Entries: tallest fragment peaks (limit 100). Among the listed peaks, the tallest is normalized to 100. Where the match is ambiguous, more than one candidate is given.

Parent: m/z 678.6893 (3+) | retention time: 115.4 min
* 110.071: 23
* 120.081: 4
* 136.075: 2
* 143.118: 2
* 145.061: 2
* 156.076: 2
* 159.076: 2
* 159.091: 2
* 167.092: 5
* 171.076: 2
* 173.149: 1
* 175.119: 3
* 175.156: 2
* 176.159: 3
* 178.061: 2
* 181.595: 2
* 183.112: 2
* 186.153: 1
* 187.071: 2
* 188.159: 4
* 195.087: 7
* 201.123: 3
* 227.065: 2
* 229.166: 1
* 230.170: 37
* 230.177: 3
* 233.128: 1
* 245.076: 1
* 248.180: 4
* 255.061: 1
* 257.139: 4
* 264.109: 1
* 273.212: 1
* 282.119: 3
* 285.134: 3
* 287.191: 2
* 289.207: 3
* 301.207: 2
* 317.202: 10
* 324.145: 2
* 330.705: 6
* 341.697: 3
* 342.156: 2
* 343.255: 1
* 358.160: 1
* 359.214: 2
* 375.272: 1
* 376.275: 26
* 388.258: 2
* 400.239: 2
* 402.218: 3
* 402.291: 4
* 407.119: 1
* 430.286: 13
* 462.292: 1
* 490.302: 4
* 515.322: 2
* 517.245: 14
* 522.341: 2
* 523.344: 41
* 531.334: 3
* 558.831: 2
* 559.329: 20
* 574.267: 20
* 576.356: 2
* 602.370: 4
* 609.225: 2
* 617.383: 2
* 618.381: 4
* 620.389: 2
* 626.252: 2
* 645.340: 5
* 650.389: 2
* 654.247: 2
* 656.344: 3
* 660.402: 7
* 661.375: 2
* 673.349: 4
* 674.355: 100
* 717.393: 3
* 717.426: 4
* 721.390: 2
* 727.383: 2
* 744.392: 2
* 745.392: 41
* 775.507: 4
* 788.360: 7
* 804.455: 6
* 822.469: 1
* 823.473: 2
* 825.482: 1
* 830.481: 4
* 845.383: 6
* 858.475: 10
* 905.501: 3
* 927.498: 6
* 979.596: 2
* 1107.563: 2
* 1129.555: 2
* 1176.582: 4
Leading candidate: (tmt)-SLEDALS(-h2o)SDTSGHFK(tmt)
Reliability: fairly confident, 85%
Not ruled out: something unlisted [doubtful, 15%]
Modified residues: a TMT 6/10/11-plex tag on the N-terminus, dehydration on S7 and a TMT 6/10/11-plex tag on K15 | Precursor mass error: -0.5 ppm | Bonds covered: 13 of 14 | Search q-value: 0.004 | Observed mass: 2033.046 Da | Stretches of unproven order: S8-D9
Peak annotations: 376.275 -> y_1 | 523.344 -> y_2 | 660.402 -> y_3 | 330.705 -> y_3^2 | 717.426 -> y_4 | 359.214 -> y_4^2 | 804.455 -> y_5 | 905.501 -> y_6 | 1107.563 -> y_8 | 1176.582 -> y_9 | 645.340 -> y_10^2 | 317.202 -> b_1 | 430.286 -> b_2 | 559.329 -> b_3 | 674.355 -> b_4 | 745.392 -> b_5 | 858.475 -> b_6 | 927.498 -> b_7 | 1129.555 -> b_9 | 656.344 -> b_4-18 | 727.383 -> b_5-18 | 289.207 -> a_1 | 402.291 -> a_2 | 531.334 -> a_3 | 717.393 -> a_5 | 830.481 -> a_6 | 145.061 -> internal SG | 159.076 -> internal DA-28 | 167.092 -> internal GH-28 | 183.112 -> internal LS(-h2o) | 187.071 -> internal DA | 195.087 -> internal GH | 227.065 -> internal ED-18 | 245.076 -> internal ED | 257.139 -> internal HF-28 | 264.109 -> internal SGH-18 | 282.119 -> internal SGH | 285.134 -> internal HF | 342.156 -> internal GHF | 358.160 -> internal LED | 110.071 -> Imm-H | 120.081 -> Imm-F | 230.170 -> tag ion

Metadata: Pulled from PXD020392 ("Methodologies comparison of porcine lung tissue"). Organism: Sus scrofa domesticus. The sample was digested using trypsin. Acquisition: HCD on Orbitrap Fusion Lumos.